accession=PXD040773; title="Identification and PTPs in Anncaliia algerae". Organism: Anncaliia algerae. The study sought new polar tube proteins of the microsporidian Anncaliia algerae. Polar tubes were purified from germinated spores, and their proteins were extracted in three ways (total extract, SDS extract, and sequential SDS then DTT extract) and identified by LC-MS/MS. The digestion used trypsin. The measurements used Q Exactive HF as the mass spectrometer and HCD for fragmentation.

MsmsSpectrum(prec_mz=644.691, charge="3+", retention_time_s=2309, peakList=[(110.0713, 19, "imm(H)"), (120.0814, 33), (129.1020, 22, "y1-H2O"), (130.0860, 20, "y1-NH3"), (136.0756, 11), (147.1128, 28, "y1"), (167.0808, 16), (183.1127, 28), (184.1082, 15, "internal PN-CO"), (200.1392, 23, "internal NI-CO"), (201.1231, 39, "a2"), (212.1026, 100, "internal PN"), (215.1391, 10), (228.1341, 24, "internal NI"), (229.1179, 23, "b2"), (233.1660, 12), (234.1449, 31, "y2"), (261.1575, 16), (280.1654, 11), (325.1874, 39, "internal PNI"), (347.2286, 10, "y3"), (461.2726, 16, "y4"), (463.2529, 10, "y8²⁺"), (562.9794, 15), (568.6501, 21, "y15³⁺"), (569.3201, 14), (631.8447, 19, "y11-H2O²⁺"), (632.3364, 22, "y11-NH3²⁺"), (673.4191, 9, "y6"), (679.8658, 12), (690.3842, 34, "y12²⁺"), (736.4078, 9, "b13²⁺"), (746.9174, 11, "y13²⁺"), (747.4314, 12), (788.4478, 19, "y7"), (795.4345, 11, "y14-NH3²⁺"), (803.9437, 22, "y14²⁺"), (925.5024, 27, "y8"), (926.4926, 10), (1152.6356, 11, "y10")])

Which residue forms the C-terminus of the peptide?
Lysine (K).

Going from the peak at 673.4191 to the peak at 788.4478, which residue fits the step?
For a gap of 115.0287, the match is aspartate (D), with residue mass 115.0269.

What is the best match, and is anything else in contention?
{"LDPNIVQNIHDLVNLSK": 0.99}